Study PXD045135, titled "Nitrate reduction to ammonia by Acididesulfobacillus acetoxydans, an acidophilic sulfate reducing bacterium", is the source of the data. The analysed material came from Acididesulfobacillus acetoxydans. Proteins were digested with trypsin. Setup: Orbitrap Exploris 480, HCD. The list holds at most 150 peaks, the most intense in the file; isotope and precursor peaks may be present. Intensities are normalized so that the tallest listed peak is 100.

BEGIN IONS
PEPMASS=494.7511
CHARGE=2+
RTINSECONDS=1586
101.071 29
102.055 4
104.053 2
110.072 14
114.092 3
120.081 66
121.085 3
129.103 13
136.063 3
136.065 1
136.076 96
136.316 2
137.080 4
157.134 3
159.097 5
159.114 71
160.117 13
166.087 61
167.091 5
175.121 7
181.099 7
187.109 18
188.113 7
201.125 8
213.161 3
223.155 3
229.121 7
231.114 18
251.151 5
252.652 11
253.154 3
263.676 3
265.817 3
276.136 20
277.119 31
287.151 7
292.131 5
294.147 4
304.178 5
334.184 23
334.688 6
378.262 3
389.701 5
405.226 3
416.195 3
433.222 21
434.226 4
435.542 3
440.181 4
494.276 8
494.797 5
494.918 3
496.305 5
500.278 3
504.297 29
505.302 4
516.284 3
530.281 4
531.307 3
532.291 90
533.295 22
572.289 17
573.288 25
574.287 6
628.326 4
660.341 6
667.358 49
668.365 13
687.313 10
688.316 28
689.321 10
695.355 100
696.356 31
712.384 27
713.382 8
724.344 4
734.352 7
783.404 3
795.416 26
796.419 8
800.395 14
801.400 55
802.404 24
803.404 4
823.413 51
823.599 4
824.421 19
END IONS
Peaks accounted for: Imm-Q 101.071 | Imm-E 102.055 | Imm-F 120.081 | Imm-F 13C 121.085 | Imm-Y 136.076 | Imm-Y 13C 137.080 | y1 166.087 | y1 13C 167.091 | internal-EV-CO 201.125 | internal-EV 229.121 | y2-H2O 276.136 | y2-NH3 277.119 | b2-NH3 287.151 | internal-YQ 292.131 | y2 294.147 | b2 304.178 | a3 405.226 | b3-NH3 416.195 | b3 433.222 | b3 13C 434.226 | y3-NH3 440.181 | a4 504.297 | a4 13C 505.302 | b4 532.291 | b4 13C 533.295 | a5 667.358 | a5 13C 668.365 | b5 695.355 | b5 13C 696.356 | a6 795.416 | a6 13C 796.419 | b6 823.413 | b6 13C 824.421
Sequence: FREVYQF (almost certain, 99%)
Mods: none
Theoretical neutral mass: 987.4814 Da
Share of listed intensity explained: 60%
Protein: 2-aminoethylphosphonate-pyruvate transaminase (DEACI_1643, A0A8S0X4Q4)
Protein positions: 380-386
Organism: Acididesulfobacillus acetoxydans
Observed mass: 987.488 Da
Residues the ladder does not order: F1-R2